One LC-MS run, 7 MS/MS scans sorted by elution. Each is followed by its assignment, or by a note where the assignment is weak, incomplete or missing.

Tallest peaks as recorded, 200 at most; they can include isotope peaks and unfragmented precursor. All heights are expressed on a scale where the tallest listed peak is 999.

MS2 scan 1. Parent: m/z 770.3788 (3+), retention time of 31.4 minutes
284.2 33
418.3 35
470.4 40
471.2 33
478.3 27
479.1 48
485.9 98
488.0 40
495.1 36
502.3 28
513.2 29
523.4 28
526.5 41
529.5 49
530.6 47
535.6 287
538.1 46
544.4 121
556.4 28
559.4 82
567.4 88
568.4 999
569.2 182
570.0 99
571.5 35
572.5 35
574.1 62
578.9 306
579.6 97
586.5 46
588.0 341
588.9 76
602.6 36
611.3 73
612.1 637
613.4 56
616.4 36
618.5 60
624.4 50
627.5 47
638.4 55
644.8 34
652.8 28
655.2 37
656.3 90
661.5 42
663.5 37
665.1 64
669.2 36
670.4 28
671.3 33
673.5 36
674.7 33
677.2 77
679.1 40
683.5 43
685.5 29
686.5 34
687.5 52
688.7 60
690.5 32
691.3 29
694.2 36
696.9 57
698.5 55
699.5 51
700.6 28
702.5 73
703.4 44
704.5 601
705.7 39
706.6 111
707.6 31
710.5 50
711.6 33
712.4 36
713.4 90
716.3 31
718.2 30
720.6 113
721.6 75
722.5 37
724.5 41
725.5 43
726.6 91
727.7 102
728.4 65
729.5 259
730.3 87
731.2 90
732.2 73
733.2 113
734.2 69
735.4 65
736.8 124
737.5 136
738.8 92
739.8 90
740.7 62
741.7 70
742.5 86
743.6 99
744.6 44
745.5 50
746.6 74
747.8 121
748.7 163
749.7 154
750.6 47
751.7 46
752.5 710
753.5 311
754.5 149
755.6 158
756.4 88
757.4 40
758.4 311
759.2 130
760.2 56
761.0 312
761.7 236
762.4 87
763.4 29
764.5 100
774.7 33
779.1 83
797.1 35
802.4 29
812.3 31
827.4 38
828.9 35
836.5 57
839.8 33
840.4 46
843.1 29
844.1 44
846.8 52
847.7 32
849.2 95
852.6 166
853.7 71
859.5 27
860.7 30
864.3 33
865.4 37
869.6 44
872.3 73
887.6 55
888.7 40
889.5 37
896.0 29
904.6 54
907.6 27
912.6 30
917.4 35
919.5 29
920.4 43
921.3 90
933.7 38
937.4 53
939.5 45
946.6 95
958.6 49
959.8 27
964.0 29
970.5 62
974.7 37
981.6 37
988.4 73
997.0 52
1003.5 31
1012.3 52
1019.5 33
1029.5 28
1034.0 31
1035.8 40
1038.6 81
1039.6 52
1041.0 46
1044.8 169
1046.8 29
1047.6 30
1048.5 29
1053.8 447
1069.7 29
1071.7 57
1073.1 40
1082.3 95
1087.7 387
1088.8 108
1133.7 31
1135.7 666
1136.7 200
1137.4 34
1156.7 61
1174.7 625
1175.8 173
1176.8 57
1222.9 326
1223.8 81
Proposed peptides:
1. AGSASQGKAETVSPGEVDAM[+15.9949]TLGK via the M+2 peak - probable
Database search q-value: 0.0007
Identified fragments: 418.3 = y4, 502.3 = b6, 535.6 = b12-H2O++, 544.4 = b12++, 559.4 = b7, 567.4 = y11++, 578.9 = b13-H2O++, 588.0 = b13++, 687.5 = b8, 720.6 = b16-H2O++, 729.5 = b16++, 758.4 = b9, 759.2 = b9 isotope, 779.1 = b17++, 887.6 = b10, 1087.7 = b12, 1088.8 = b12 isotope, 1133.7 = y11, 1174.7 = b13, 1175.8 = b13 isotope

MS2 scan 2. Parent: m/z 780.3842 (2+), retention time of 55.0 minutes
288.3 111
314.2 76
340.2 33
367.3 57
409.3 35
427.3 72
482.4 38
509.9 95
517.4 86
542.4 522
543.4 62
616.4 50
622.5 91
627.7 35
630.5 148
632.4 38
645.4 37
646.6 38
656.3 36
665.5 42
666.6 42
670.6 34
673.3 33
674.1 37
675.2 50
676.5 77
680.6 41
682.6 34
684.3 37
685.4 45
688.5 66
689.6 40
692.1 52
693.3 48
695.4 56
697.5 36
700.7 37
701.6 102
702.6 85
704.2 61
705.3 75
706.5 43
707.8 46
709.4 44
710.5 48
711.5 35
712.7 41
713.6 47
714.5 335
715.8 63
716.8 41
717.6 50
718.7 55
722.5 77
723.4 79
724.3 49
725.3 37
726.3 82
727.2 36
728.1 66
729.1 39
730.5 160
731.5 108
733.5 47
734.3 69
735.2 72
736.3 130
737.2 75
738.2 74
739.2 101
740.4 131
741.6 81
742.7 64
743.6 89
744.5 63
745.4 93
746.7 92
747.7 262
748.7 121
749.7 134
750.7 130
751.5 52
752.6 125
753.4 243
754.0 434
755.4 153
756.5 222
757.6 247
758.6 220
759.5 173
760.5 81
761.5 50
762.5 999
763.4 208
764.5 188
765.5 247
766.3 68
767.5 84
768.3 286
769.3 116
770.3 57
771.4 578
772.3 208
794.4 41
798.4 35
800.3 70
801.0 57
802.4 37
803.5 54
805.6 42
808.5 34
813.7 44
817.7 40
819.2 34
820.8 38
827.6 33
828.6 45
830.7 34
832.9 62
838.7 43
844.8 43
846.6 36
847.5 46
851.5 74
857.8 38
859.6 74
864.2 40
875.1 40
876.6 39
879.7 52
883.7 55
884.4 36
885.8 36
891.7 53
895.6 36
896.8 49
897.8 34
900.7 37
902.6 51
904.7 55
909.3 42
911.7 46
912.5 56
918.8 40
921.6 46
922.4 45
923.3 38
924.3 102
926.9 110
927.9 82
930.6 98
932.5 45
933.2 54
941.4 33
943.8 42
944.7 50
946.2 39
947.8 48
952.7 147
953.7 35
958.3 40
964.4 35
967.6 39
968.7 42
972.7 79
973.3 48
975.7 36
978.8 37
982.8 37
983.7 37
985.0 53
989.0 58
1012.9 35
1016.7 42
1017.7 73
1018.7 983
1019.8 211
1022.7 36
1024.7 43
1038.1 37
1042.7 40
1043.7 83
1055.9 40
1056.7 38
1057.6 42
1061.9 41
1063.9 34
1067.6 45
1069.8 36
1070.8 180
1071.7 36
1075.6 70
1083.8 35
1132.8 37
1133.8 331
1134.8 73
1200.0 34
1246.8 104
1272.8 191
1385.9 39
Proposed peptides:
1. SPELDPM[+15.9949]AALNDIR via the M+2 peak - favoured
Identified fragments: 288.3 = y2, 314.2 = b3, 427.3 = b4, 517.4 = y4, 542.4 = b5, 543.4 = b5 isotope, 630.5 = y5, 701.6 = y6, 736.3 = y13++, 1016.7 = y9

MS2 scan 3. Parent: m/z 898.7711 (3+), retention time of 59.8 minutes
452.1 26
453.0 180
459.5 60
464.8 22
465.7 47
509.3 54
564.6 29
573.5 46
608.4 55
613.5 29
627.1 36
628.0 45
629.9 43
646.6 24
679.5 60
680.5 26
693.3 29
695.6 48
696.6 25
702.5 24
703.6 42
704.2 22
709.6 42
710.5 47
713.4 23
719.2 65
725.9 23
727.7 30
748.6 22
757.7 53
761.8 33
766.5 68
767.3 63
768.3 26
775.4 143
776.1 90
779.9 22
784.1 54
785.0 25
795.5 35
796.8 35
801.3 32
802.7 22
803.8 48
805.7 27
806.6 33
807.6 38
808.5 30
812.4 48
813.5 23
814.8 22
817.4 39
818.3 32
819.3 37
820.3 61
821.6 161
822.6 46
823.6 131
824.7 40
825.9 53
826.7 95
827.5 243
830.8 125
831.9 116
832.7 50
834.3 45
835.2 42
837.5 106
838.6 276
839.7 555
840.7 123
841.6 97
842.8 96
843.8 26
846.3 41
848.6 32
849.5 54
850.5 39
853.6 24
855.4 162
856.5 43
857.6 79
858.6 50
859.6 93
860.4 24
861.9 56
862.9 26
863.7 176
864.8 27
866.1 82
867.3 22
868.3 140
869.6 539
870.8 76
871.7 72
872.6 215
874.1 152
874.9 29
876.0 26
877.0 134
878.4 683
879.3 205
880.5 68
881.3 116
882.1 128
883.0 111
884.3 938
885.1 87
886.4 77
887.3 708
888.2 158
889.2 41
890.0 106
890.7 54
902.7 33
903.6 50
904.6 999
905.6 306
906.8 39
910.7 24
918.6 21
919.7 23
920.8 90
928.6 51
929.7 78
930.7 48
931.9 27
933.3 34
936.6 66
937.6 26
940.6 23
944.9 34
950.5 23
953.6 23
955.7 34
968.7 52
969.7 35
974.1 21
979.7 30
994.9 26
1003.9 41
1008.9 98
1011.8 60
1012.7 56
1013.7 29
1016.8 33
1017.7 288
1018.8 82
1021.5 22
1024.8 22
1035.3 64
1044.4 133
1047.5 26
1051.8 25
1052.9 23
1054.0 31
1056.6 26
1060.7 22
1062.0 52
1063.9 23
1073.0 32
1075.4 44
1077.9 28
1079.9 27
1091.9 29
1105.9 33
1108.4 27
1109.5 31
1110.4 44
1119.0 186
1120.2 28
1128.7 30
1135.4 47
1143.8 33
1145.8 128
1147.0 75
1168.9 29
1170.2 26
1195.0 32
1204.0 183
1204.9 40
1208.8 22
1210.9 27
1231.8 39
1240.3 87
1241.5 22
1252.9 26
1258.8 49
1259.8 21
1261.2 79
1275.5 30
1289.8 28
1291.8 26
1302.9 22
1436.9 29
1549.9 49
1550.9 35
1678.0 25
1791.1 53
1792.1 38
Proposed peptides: no confident match

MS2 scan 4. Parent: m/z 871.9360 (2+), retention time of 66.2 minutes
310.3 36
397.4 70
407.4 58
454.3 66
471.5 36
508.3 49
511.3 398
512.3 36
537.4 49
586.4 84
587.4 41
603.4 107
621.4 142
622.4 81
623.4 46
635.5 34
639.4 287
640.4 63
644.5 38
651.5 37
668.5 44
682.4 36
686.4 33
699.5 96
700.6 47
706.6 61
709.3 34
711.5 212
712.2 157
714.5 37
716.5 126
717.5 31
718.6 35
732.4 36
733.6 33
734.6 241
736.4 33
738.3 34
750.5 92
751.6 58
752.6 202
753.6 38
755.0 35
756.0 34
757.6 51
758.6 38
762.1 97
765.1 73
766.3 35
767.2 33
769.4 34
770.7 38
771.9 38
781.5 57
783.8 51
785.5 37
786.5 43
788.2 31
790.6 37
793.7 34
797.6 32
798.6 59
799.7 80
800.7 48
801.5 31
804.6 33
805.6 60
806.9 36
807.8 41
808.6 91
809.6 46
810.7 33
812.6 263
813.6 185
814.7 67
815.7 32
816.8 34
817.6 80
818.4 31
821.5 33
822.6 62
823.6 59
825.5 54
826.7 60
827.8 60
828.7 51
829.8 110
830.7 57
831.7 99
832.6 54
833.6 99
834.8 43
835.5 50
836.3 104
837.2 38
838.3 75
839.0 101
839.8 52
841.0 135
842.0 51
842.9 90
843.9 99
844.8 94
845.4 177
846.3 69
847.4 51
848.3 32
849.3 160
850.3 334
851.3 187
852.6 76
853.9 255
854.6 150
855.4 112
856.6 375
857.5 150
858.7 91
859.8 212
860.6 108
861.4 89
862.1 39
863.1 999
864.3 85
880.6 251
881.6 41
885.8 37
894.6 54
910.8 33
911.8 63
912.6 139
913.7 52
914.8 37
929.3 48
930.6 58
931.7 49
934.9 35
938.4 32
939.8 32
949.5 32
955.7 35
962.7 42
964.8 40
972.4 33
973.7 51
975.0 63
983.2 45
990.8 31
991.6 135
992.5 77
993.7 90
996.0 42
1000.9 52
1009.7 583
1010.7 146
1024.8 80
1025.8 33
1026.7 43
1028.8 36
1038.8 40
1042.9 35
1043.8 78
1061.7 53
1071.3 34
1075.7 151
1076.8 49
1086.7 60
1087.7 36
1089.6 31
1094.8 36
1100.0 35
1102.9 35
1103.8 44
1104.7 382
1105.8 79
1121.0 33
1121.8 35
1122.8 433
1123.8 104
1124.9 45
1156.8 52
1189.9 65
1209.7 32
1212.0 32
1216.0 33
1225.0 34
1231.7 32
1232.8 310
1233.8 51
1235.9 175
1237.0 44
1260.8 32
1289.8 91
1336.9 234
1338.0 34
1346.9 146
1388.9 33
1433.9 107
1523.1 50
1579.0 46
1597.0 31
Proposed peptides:
1. M[+15.9949]AWTLIEQLQGGSYK via the M+2 peak - secure
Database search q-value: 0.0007
Identified fragments: 310.3 = y2, 397.4 = y3, 454.3 = y4, 511.3 = y5, 512.3 = y5 isotope, 621.4 = y6-H2O, 639.4 = y6, 640.4 = y6 isotope, 714.5 = b6-H2O, 752.6 = y7, 753.6 = y7 isotope, 762.1 = y13++, 833.6 = a7, 880.6 = y8, 881.6 = y8 isotope, 991.6 = y9-H2O, 992.5 = y9-H2O isotope, 1009.7 = y9, 1010.7 = y9 isotope, 1104.7 = y10-H2O, 1122.8 = y10, 1123.8 = y10 isotope, 1235.9 = y11, 1237.0 = y11 isotope, 1336.9 = y12, 1338.0 = y12 isotope

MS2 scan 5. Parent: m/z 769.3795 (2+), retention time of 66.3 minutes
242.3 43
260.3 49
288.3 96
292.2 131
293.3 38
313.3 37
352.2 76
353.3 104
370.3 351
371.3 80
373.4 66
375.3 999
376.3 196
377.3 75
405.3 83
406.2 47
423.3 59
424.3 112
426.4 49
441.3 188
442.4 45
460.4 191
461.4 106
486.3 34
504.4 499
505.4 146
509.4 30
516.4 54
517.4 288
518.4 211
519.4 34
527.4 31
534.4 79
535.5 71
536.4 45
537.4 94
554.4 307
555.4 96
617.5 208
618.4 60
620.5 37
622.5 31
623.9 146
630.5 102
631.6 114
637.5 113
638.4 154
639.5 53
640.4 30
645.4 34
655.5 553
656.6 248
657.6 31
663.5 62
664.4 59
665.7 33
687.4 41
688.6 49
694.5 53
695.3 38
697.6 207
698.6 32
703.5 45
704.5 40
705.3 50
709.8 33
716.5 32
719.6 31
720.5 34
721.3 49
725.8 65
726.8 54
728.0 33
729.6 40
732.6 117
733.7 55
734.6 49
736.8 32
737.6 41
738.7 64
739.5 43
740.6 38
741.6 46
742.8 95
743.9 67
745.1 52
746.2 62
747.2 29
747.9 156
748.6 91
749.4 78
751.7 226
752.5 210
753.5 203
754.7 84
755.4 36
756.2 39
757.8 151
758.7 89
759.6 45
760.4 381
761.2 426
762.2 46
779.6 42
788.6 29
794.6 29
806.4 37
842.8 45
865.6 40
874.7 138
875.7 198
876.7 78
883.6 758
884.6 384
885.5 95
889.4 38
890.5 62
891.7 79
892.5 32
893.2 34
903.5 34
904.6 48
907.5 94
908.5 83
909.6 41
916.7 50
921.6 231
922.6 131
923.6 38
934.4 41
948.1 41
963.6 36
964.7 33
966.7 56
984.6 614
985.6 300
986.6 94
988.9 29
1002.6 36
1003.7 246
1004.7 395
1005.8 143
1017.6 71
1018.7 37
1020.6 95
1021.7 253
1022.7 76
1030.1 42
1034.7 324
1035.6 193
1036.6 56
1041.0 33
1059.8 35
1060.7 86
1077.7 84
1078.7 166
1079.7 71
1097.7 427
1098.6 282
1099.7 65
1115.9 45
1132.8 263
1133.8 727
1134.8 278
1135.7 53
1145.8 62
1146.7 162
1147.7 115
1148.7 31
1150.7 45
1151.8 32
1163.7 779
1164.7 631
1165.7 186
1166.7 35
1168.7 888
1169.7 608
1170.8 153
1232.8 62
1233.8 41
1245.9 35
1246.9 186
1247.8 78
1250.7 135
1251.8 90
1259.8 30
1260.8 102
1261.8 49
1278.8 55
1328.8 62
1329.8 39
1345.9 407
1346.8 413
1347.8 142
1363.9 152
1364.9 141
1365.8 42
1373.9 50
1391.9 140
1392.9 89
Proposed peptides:
1. QLQALTC[+47.9847]DLESLR - uncertain
Identified fragments: 242.3 = b2, 288.3 = y2, 353.3 = b3-NH3, 370.3 = b3, 371.3 = b3 isotope, 375.3 = y3, 376.3 = y3 isotope, 423.3 = b4-H2O, 424.3 = b4-NH3, 441.3 = b4, 504.4 = y4, 505.4 = y4 isotope, 537.4 = b5-NH3, 554.4 = b5, 555.4 = b5 isotope, 617.5 = y5, 618.4 = y5 isotope, 637.5 = b6-H2O, 638.4 = b6-NH3, 639.5 = b6-NH3 isotope, 655.5 = b6, 656.6 = b6 isotope, 732.6 = y6, 733.7 = y6 isotope, 760.4 = p-H2O++, 788.6 = b7-H2O, 883.6 = y7, 884.6 = y7 isotope, 903.5 = b8-H2O, 921.6 = b8, 922.6 = b8 isotope, 984.6 = y8, 985.6 = y8 isotope, 1017.6 = b9-NH3, 1018.7 = b9-NH3 isotope, 1034.7 = b9, 1035.6 = b9 isotope, 1097.7 = y9, 1098.6 = y9 isotope, 1146.7 = b10-NH3, 1147.7 = b10-NH3 isotope, 1150.7 = y10-H2O, 1163.7 = b10, 1164.7 = b10 isotope, 1168.7 = y10, 1169.7 = y10 isotope, 1232.8 = b11-H2O, 1233.8 = b11-H2O isotope, 1250.7 = b11, 1251.8 = b11 isotope, 1278.8 = y11-H2O, 1363.9 = b12, 1364.9 = b12 isotope

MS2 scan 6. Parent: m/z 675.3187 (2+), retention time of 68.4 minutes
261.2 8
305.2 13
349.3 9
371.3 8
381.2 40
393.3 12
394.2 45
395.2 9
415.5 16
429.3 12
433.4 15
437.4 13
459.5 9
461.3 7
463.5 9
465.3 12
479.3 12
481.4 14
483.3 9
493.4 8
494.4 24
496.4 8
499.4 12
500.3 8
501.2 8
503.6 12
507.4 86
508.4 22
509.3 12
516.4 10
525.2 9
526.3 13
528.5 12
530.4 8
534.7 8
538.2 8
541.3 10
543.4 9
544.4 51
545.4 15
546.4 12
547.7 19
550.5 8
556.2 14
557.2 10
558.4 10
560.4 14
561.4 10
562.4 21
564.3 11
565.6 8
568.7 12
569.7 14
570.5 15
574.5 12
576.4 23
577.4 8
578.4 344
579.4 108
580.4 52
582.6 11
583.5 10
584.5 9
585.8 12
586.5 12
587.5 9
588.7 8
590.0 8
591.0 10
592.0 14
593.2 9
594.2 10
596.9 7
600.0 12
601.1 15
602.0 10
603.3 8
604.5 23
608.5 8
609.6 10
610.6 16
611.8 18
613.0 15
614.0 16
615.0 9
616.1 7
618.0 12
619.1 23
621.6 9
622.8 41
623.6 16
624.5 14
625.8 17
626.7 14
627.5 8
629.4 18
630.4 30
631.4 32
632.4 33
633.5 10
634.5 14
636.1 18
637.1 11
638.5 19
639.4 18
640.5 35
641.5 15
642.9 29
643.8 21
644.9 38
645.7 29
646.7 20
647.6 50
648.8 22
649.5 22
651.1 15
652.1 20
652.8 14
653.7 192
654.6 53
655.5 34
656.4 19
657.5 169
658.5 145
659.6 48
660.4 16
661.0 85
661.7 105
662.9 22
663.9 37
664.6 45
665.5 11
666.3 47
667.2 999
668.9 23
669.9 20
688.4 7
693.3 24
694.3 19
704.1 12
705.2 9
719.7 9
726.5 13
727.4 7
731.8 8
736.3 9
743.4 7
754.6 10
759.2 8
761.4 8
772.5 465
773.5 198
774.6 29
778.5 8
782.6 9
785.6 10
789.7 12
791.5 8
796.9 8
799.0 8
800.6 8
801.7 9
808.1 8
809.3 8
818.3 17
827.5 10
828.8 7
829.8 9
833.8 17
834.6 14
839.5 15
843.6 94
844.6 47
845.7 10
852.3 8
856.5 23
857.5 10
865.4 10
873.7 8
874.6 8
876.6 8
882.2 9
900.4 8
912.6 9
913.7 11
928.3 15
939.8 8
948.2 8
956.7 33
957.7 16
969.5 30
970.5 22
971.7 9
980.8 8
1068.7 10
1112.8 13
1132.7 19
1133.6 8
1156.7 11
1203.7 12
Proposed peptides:
1. C[+47.9847]LELADYLYAK - outside chance
Identified fragments: 381.2 = y3, 394.2 = b3, 395.2 = b3 isotope, 494.4 = y4, 507.4 = b4, 508.4 = b4 isotope, 578.4 = b5, 579.4 = b5 isotope, 640.5 = y5-NH3, 641.5 = y5-NH3 isotope, 657.5 = y5, 693.3 = b6, 772.5 = y6, 773.5 = y6 isotope, 843.6 = y7, 844.6 = y7 isotope, 856.5 = b7, 857.5 = b7 isotope, 956.7 = y8, 957.7 = y8 isotope, 969.5 = b8, 970.5 = b8 isotope

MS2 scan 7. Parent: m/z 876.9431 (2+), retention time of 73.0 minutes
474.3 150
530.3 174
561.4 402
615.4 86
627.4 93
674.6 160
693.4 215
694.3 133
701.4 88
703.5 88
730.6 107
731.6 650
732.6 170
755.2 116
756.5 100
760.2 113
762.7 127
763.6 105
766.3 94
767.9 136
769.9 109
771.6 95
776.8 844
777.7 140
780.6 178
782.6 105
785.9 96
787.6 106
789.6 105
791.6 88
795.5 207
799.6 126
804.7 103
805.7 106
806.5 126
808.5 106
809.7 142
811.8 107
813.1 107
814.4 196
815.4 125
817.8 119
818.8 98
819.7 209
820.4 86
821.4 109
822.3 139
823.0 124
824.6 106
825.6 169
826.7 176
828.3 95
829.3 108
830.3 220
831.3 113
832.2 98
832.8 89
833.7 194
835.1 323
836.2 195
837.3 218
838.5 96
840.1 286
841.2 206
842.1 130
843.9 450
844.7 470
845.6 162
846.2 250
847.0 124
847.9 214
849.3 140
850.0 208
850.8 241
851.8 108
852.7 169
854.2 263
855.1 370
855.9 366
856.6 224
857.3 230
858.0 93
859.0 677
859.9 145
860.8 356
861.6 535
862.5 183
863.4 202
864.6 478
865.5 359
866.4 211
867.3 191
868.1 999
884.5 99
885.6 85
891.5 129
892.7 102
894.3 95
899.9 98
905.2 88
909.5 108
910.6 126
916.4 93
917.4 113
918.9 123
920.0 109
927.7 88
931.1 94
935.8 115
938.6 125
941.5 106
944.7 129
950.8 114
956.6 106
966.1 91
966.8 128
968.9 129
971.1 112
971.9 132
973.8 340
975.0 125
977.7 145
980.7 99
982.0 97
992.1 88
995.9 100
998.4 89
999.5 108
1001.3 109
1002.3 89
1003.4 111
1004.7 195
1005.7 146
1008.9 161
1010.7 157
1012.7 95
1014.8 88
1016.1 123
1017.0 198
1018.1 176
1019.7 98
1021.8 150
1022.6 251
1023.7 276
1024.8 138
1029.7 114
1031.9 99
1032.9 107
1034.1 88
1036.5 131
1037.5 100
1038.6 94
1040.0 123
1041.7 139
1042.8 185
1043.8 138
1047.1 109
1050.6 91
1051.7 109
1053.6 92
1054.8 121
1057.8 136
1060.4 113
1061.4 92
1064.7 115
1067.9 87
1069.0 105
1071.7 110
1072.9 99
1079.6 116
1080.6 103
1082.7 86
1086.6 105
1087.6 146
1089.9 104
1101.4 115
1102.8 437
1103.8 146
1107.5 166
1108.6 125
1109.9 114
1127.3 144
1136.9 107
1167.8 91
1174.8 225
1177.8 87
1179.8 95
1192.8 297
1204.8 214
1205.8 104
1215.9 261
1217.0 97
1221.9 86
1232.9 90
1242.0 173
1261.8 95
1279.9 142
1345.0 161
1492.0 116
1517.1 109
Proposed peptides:
1. SM[+15.9949]TAELEELGLSLVDK via the M+2 peak - uncertain
Identified fragments: 561.4 = y5, 674.6 = y6, 731.6 = y7, 732.6 = y7 isotope, 844.7 = y8, 845.6 = y8 isotope, 973.8 = y9, 975.0 = y9 isotope, 1102.8 = y10, 1103.8 = y10 isotope, 1215.9 = y11, 1217.0 = y11 isotope, 1345.0 = y12, 1517.1 = y14

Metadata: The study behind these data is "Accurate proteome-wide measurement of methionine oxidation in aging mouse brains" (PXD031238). The sample comes from Mus musculus. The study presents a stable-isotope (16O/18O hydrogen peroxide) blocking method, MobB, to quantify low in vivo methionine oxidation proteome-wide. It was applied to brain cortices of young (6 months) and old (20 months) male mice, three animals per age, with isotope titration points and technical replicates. Digestion enzyme: trypsin. Instrument = Orbitrap Fusion Lumos; fragmentation = CID. Fragment m/z values are accurate only to about 0.5.